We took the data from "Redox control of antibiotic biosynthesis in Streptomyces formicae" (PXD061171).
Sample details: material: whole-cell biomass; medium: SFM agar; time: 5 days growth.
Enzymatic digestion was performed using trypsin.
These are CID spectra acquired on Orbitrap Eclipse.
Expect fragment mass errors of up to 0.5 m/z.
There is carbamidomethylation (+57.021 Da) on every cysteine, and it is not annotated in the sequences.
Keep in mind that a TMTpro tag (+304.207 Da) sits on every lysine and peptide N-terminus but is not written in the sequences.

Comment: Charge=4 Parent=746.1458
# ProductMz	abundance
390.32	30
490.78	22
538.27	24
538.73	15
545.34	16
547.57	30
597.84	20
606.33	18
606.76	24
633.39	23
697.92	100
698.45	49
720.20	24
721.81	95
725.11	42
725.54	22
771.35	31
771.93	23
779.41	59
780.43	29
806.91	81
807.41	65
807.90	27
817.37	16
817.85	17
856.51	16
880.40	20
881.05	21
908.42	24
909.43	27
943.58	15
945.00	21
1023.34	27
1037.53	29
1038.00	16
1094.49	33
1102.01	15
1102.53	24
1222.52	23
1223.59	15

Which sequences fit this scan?
KGADLTAEFAFGAADEPHEGALR
Est. probability: 99%

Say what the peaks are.
y5 at 545.34; y7 at 779.41; y7(2+) at 390.32; y8 at 908.42; y9 at 1023.34; y10 at 1094.49; y12 at 1222.52; b4(2+) at 490.78; b5(2+) at 547.57; b6(2+) at 597.84; b7(2+) at 633.39; b8(2+) at 697.92; b9(2+) at 771.35; b10(2+) at 806.91; b11(2+) at 880.40; b12(2+) at 909.43; b15(2+) at 1037.53; b16(2+) at 1102.53; y18(2+) or b13(2+) at 945.00; y7 isotope at 780.43; y12 isotope at 1223.59